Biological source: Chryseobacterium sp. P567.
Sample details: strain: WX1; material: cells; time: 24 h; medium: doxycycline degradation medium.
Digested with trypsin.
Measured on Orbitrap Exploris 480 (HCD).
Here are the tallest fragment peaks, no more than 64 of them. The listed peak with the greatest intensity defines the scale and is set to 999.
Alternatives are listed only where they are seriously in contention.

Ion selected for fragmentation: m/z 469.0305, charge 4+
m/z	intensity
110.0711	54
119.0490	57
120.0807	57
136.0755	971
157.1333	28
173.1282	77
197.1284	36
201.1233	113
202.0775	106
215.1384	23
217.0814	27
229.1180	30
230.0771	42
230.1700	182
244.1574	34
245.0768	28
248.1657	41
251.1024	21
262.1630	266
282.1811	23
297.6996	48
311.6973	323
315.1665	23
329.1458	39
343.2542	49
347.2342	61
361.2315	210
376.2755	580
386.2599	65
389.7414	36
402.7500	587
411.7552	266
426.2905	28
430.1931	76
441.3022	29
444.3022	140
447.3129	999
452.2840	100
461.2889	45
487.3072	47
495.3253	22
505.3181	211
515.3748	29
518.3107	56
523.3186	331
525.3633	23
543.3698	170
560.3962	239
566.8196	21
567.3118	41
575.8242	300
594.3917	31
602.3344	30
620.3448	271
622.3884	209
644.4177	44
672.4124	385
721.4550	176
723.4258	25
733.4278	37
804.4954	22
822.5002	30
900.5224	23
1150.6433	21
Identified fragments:
| m/z | ion |
|---|---|
| 376.2755 | y(1) +K(+229.16) |
| 447.3129 | y(2) +A |
| 560.3962 | y(3) +L |
| 386.2599 | b(2) +(+229.16)-GV |
| 523.3186 | b(3) +H |
| 262.1630 | b(3)^2 |
| 622.3884 | b(4) +V |
| 311.6973 | b(4)^2 |
| 721.4550 | b(5) +V |
| 361.2315 | b(5)^2 |
| 822.5002 | b(6) +T |
| 411.7552 | b(6)^2 |
| 461.2889 | b(7)^2 +V |
| 518.3107 | b(8)^2 +N |
| 1150.6433 | b(9) +D |
| 575.8242 | b(9)^2 |
| 543.3698 | y(3)-NH3 |
| 804.4954 | b(6)-H2O |
| 402.7500 | b(6)-H2O^2 |
| 452.2840 | b(7)-H2O^2 |
| 566.8196 | b(9)-H2O^2 |
| 567.3118 | b(9)-NH3^2 |
| 495.3253 | a(3) |
| 594.3917 | a(4) |
| 173.1282 | internal-VT-CO |
| 201.1233 | internal-VT |
| 230.0771 | internal-ND |
| 315.1665 | internal-TVN |
| 329.1458 | internal-VND |
| 430.1931 | internal-TVND |
| 110.0711 | H immonium |
| 136.0755 | Y immonium |
| 230.1700 | intact tag |
Candidates:
1) (+229.16)-GVHVVTVNDYLAK(+229.16), 99%
Modifications: a TMT 6/10/11-plex tag on the N-terminus and a TMT 6/10/11-plex tag on K13
Formula: C80[13C]8H143N19[15N]2O23
Cleavages seen: 11 of 12
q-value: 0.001
Observed mass: 1872.093 Da
Residues whose order the peaks leave open: G1-V2